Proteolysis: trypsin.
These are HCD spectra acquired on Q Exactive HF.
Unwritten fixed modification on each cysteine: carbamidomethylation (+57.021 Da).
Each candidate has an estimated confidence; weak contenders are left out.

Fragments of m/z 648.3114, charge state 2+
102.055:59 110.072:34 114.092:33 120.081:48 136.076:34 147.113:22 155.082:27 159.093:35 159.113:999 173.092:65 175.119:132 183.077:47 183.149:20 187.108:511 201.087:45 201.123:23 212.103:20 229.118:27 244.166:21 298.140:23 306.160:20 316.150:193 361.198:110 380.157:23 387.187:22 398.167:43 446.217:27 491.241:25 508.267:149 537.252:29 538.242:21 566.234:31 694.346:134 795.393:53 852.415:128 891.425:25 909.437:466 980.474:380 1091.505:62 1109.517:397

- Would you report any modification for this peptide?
  Modifications to report: none.

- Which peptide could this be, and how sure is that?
  SVEAGGTWFWR, probability 99%

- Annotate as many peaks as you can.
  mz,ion
159.113,a2
187.108,b2
909.437,y7
1109.517,y9
980.474,y8
316.150,b3
508.267,y3
694.346,y4
175.119,y1
852.415,y6
361.198,y2
173.092,internal EA-CO
1091.505,y9-H2O
102.055,Imm-E
795.393,y5
120.081,Imm-F
183.077,internal EA-H2O
201.087,internal EA
159.093,Imm-W
446.217,y7-H2O++
229.118,internal VE
891.425,y7-H2O
491.241,y3-NH3
298.140,b3-H2O
201.123,internal VE-CO
387.187,b4

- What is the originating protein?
  Transketolase, chromosomal (cbbTC, P21725), residues 614 to 624.